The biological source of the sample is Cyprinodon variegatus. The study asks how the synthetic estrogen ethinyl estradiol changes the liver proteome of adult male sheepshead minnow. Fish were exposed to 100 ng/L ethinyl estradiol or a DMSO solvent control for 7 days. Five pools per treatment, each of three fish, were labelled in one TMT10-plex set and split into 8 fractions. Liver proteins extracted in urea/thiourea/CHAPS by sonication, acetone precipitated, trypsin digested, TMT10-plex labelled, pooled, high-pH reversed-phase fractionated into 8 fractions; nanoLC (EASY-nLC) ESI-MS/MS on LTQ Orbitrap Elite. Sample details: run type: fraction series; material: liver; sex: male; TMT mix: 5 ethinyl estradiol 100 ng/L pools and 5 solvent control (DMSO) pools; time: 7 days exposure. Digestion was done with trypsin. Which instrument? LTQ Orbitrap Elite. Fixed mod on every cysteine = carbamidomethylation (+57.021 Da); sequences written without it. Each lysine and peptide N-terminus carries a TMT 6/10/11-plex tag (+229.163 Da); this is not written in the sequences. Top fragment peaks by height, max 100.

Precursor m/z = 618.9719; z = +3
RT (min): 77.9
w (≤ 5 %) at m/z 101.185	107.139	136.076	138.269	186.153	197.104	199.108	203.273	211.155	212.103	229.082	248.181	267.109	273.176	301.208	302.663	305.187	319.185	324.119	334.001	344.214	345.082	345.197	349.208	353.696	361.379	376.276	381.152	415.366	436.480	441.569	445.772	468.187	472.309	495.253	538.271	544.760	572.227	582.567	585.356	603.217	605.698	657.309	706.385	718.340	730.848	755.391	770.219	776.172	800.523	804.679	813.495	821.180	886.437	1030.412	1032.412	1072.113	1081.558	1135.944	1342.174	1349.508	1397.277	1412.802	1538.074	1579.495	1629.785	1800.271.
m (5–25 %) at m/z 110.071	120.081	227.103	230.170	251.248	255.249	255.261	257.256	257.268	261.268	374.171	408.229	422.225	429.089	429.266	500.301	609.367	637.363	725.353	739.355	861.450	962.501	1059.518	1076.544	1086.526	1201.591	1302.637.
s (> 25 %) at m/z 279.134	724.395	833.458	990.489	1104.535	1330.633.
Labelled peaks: H immonium (110.071), F immonium (120.081), Y immonium (136.076), PE-CO internal (199.108), NP internal (212.103), PE internal (227.103), cleaved tag (230.170), HE internal (267.109), y2 (279.134), b1 (301.208), b4++ (319.185), b5-H2O++ (353.696), PEF internal (374.171), HEN internal (381.152), b6-H2O++ (422.225), b2 (429.266), SHEN internal (468.187), a3 (472.309), b3 (500.301), a4 (609.367), b4 (637.363), b10-NH3++ (657.309), b5-H2O (706.385), b5 (724.395), b11-NH3++ (730.848), b11++ (739.355), a6 (833.458), b6 (861.450), a7 (962.501), b7 (990.489), a8 (1076.544), b8-H2O (1086.526), b8 (1104.535), b9 (1201.591), a10 (1302.637), b10 (1330.633)
Sequences that fit:
#1 AQAHSHENPEFVPY 0.99
PTMs: only the fixed ones
Chemical formula: C81[13C]4H120N21[15N]O25
Share of listed intensity explained: 69%
Cleavages seen: 12 of 13
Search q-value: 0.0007
Protein match: Cytochrome c oxidase subunit (A0A3Q2E4U5)
Residues: 52-65
Organism: Cyprinodon variegatus
Observed mass: 1853.894 Da
Cleavage: one end was not made by the enzyme
Order not shown by the fragments: P13-Y14